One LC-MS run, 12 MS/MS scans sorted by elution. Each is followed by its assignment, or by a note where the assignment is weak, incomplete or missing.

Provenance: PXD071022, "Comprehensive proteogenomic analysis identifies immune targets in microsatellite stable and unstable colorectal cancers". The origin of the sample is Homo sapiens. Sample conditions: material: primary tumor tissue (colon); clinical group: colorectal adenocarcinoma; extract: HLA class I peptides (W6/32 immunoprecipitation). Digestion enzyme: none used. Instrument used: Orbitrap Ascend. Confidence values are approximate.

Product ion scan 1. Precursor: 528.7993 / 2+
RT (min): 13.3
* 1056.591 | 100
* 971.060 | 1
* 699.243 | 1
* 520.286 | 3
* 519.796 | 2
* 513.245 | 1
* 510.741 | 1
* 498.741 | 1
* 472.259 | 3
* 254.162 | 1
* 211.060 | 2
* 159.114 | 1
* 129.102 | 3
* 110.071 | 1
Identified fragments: nothing assigned
Putative IDs: no peptide assigned
Neutral mass: 1055.584 Da

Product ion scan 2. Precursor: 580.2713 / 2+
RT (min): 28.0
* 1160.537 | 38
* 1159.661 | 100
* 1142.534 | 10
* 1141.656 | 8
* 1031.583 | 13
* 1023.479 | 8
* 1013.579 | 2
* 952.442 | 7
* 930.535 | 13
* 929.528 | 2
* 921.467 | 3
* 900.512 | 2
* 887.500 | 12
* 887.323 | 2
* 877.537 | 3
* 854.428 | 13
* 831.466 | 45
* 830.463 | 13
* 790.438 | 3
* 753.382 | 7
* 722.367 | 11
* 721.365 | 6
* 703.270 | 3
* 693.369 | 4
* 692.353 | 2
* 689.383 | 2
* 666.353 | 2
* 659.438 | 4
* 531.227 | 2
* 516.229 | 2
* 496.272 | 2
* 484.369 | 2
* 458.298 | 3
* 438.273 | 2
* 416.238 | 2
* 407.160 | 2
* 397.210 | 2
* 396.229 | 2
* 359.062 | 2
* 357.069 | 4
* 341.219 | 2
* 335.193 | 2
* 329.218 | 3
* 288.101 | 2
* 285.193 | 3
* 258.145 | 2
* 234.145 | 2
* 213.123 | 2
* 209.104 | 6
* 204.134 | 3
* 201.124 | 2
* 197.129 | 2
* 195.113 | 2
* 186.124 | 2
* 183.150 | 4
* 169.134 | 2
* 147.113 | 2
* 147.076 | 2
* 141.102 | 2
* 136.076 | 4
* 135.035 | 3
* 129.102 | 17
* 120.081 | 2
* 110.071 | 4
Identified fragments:
- y1, 147.113
- y2, 204.134
- y6, 666.353
- y7, 753.382
- y8, 854.428
- b4, 407.160
- y1-H2O, 129.102
- y2-H2O, 186.124
- y7-CH4SO, 689.383
- y9-CH4SO, 921.467
- b3-H2O, 288.101
- a2, 147.076
Putative IDs:
  SSMTSTM(ox)TIGK (confidence 90%)
Chemical formula: C45H82N12O19S2; Intensity explained: 13%; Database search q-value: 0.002; Neutral mass: 1158.528 Da; Residues whose order the peaks leave open: S1-M3, T6-I9
Looks chimeric with: KTVPVEAVTSK [z=2] - y2 234.145, b3 329.218, y3 335.193, y8 830.463, y9 929.528

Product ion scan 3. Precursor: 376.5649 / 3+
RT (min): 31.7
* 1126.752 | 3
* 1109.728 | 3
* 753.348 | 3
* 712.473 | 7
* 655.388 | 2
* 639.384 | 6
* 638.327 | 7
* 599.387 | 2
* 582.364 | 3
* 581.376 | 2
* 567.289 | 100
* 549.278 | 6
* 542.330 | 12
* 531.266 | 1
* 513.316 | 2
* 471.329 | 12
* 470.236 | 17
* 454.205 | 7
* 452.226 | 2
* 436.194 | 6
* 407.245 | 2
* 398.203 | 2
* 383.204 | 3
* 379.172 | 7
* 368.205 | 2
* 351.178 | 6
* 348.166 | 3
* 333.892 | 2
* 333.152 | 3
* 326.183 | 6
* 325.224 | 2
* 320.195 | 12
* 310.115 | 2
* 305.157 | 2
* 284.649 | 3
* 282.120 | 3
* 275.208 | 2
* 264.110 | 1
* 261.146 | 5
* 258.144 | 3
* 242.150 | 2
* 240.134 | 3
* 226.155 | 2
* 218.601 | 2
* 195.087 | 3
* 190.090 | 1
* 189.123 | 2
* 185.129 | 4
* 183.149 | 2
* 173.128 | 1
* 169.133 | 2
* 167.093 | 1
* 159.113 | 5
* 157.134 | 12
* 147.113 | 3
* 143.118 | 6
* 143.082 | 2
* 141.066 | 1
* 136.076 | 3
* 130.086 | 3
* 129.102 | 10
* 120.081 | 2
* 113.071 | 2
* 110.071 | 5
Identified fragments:
- y1, 147.113
- y2, 275.208
- y4, 471.329
- y5, 599.387
- y6, 712.473
- y1-H2O, 129.102
- y1-NH3, 130.086
- y5-NH3, 582.364
- b2-H2O, 141.066
- b5-H2O, 398.203
Putative IDs:
  GTASVLQPVKK (confidence 90%)
Chemical formula: C50H90N14O15; Intensity explained: 13%; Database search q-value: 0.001; Neutral mass: 1126.673 Da; Residues whose order the peaks leave open: G1-V5, P8-V9
Looks chimeric with: IAPSGHGL [z=2] - b2 185.129, y2 189.123, y3 326.183, y4 383.204, y5 470.236, y6 567.289, y7 638.327

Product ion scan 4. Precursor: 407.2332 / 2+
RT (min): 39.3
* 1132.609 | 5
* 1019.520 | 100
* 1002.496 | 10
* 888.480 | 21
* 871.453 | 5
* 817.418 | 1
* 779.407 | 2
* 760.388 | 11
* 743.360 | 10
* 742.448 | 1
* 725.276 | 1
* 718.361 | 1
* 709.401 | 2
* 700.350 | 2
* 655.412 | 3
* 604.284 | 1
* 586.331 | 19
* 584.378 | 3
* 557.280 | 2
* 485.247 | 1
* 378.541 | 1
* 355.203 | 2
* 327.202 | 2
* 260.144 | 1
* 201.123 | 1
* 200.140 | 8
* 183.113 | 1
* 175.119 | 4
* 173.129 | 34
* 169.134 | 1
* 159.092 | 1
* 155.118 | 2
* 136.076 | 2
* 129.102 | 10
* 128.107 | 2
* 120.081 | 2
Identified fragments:
- y6, 586.331
- a2, 200.140
Putative IDs:
  NIGSRGPL (confidence 35%)
  AGVVQSPR (confidence 5%)
More than one peptide fits the precursor and some of the fragments.
Neutral mass: 812.452 Da

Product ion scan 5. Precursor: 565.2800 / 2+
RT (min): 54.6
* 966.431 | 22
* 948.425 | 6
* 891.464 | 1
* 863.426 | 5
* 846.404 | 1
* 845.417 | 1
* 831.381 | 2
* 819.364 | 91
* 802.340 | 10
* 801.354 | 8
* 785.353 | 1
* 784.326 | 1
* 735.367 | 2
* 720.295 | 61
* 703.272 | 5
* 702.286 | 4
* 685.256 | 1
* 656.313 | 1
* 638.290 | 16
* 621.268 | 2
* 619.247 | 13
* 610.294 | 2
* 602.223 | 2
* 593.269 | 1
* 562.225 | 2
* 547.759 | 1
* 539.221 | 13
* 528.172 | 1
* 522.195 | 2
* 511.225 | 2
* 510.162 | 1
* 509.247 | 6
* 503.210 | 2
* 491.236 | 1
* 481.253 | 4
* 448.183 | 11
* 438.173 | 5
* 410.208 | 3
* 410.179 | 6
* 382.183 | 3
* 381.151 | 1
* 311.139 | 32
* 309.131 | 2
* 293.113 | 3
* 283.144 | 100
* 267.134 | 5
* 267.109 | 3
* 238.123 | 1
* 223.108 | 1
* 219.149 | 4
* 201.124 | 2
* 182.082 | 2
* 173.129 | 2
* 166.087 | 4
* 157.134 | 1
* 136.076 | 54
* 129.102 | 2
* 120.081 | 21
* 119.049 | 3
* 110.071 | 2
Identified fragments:
- y1, 166.087
- y2, 267.134
- b6, 735.367
- b7, 863.426
- b7-H2O, 845.417
- b7-NH3, 846.404
- a2, 223.108
- imm(F), 120.081
- imm(Y), 136.076
Putative IDs:
  YSKDQLQTF (confidence 25%)
Neutral mass: 1128.545 Da
Looks chimeric with: YFVTGNHEY [z=2] - y1 182.082, b2 311.139, b3 410.208, y3 448.183, y4 562.225, y5 619.247, y6 720.295, y7 819.364, b8 948.425, y8 966.431

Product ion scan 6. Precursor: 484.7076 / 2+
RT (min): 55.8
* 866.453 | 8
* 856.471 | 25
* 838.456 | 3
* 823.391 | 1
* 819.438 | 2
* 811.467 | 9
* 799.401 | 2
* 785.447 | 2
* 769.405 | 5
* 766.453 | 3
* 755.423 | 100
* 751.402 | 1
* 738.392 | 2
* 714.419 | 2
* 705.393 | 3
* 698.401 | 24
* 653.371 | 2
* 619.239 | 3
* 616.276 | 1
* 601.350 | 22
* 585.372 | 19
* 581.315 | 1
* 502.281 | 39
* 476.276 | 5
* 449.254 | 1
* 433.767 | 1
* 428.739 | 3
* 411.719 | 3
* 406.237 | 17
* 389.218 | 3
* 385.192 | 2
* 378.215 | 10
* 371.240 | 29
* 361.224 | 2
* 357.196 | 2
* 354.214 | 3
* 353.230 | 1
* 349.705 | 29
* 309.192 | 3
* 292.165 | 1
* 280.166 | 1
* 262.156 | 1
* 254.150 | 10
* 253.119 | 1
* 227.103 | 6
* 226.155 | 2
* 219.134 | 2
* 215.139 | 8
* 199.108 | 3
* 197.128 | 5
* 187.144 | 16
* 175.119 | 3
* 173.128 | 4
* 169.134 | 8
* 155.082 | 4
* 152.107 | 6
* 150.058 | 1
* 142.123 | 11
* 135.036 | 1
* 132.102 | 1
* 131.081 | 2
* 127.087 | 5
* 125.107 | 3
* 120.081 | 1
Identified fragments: nothing assigned
Putative IDs: no reliable match
Neutral mass: 967.401 Da
Several fragments fit a peptide of similar m/z: LTGPVMPVR [z=2] - y1 175.119, b2 215.139, y3 371.240, y4 502.281, y5 601.350, y6 698.401, y7 755.423, y8 856.471

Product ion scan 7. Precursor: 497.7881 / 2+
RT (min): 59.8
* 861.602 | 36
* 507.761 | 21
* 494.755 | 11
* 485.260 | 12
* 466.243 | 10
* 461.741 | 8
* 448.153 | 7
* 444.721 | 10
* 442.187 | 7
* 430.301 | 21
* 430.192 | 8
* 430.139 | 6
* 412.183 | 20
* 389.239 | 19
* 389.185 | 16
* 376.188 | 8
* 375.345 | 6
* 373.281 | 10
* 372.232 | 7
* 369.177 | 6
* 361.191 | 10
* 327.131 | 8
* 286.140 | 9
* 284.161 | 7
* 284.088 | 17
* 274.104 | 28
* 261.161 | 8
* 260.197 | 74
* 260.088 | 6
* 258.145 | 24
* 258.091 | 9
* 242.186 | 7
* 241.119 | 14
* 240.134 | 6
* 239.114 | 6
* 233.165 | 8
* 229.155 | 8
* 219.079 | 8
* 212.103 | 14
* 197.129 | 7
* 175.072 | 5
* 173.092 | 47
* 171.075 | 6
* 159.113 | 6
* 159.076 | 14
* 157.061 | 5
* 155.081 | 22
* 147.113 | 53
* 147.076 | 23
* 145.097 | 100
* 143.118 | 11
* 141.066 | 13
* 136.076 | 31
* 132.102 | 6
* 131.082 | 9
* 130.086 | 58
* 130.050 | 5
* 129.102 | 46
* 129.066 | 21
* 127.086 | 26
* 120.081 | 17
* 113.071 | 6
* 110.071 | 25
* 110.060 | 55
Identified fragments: nothing assigned
Putative IDs: no reliable match
Neutral mass: 993.562 Da

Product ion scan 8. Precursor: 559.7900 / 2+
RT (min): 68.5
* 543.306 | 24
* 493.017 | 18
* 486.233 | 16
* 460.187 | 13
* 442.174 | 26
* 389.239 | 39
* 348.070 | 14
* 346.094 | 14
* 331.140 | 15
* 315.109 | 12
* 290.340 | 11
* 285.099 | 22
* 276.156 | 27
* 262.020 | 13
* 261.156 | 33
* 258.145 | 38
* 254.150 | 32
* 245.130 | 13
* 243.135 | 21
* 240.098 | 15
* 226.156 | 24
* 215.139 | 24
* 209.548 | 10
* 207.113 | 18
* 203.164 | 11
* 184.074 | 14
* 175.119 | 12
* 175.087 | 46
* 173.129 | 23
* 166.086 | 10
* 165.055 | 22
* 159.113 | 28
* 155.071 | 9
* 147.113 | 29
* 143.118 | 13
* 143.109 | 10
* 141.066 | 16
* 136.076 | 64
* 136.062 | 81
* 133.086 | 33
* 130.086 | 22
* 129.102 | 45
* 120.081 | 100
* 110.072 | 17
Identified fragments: nothing assigned
Putative IDs: unidentified
Neutral mass: 1117.565 Da

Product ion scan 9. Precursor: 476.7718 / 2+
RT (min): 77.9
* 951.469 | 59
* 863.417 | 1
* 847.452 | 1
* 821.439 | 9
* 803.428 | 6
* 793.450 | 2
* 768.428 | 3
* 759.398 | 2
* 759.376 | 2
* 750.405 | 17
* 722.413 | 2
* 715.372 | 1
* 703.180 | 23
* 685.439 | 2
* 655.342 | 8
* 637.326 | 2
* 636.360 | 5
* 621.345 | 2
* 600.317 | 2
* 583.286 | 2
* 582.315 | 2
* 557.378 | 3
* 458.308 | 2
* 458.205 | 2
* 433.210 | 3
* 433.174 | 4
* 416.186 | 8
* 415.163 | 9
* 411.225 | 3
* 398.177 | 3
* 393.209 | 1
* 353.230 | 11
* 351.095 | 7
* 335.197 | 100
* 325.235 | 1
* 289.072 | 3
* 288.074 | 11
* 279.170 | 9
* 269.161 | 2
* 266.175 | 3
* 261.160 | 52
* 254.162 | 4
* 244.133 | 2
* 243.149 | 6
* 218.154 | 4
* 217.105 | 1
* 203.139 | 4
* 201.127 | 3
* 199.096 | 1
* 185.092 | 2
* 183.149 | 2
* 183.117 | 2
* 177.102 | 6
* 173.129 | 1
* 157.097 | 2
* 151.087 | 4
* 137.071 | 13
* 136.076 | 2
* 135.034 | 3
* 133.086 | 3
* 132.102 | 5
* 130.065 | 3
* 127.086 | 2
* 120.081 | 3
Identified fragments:
- y1, 132.102
- y2, 203.139
- y5, 600.317
- b2, 254.162
- b3, 353.230
- b5, 636.360
- b6, 750.405
- b7, 821.439
- b7(2+), 411.225
- y5-NH3, 583.286
- b7-H2O, 803.428
- a3, 325.235
- a6, 722.413
- a7, 793.450
Putative IDs:
  RPVPWNAL (confidence 80%)
Neutral mass: 951.529 Da

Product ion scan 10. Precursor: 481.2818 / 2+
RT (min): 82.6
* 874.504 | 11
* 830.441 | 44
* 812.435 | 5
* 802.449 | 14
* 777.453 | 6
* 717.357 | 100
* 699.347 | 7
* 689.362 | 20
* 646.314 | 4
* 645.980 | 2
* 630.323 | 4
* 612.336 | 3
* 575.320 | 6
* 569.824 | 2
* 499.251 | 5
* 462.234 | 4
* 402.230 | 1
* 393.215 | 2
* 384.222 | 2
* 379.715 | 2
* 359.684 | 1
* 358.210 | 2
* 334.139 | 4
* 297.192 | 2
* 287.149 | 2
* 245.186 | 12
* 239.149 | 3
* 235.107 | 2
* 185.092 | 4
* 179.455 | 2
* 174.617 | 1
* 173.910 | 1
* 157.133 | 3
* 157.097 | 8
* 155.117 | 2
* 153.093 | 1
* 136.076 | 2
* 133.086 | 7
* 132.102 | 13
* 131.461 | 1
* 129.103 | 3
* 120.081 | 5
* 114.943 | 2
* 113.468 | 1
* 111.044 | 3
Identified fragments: nothing assigned
Putative IDs: not identified
Neutral mass: 960.549 Da

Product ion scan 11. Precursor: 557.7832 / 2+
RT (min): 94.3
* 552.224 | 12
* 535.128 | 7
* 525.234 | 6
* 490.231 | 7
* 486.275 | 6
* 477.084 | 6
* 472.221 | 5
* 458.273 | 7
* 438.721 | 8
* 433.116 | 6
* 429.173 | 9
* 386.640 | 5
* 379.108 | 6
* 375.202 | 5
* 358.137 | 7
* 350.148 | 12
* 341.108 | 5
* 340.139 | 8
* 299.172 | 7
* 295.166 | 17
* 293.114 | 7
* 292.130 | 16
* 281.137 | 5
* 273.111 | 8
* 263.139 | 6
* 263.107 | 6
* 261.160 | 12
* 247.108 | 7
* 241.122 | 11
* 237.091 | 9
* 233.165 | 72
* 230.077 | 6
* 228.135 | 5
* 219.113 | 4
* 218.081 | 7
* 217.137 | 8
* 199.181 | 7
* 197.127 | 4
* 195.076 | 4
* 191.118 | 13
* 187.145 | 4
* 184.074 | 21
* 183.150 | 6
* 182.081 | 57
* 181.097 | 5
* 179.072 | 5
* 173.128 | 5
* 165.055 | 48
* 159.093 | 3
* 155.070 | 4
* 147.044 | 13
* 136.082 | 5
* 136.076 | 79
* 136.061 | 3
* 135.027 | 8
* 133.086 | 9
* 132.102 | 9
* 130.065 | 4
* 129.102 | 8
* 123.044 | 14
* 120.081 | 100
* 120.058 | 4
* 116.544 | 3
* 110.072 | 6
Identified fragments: nothing assigned
Putative IDs: no peptide assigned
Neutral mass: 1113.552 Da

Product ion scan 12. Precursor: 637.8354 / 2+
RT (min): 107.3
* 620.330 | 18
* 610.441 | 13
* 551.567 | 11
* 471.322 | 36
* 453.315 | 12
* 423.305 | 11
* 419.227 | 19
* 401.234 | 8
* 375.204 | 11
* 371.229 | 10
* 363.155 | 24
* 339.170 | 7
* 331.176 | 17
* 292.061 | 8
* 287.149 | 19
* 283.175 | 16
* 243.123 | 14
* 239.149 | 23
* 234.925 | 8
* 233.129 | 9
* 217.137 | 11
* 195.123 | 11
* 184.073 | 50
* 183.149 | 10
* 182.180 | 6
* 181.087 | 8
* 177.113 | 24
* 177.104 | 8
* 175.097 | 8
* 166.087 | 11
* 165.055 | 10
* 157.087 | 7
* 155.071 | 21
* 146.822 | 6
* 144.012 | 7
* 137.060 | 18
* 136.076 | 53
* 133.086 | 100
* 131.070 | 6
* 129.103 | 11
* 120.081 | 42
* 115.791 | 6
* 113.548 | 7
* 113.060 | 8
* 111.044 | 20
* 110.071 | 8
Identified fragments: nothing assigned
Putative IDs: unassigned
Neutral mass: 1273.656 Da